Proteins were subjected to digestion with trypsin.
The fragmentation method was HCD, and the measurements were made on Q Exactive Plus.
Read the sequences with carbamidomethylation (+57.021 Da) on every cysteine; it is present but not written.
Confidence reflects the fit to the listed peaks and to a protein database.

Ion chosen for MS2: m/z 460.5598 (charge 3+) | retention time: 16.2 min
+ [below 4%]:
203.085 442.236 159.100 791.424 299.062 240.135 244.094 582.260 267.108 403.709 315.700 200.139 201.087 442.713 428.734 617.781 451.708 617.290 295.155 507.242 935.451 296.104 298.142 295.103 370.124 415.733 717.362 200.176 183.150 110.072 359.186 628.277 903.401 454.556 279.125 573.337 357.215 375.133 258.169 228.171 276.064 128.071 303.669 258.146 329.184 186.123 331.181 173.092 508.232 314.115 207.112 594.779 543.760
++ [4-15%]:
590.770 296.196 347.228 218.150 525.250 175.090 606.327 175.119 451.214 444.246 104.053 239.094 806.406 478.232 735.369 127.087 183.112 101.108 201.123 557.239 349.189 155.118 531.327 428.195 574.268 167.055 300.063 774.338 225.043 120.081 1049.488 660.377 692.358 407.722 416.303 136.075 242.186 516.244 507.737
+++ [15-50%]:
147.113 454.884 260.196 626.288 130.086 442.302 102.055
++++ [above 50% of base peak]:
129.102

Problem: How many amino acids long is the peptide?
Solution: The peptide is 12 residues long.

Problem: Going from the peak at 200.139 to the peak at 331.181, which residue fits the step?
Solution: A difference of 131.042 is observed; it matches methionine (M), residue mass 131.040.

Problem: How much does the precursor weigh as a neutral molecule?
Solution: Applying (m/z − 1.00728) × 3 yields 1378.658 Da.

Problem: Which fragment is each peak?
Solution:
147.113  y1 +K
218.150  y2 +A
349.189  y3 +M
478.232  y4 +E
606.327  y5 +K
303.669  y5++
735.369  y6 +E
806.406  y7 +A
403.709  y7++
935.451  y8 +E
1049.488  y9 +N
525.250  y9++
590.770  y10++ +M
626.288  y11++ +A
200.139  b2 +KA
331.181  b3 +M
574.268  b5 +NE
774.338  b7 +AE
516.244  b9++ +KE
129.102  y1-H2O
130.086  y1-NH3
201.123  y2-NH3
295.155  y5-NH3++
717.362  y6-H2O
359.186  y6-H2O++
582.260  y10-NH3++
617.781  y11-NH3++
183.112  b2-NH3
428.195  b4-NH3
557.239  b5-NH3
279.125  b5-NH3++
628.277  b6-NH3
442.713  b8-H2O++
507.242  b9-H2O++
507.737  b9-NH3++
101.108  a1
454.556  prec-H2O+++
454.884  prec-NH3+++
173.092  int(EA-CO)
175.090  int(AM-CO)
201.087  int(EA)
203.085  int(AM)
240.135  int(EK-H2O)
244.094  int(NE)
258.146  int(EK)
329.184  int(AEK)
375.133  int(MNE)
102.055  imm. E
104.053  imm. M

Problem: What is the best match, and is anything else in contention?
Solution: KAMNEAEKEMAK - very high, 99%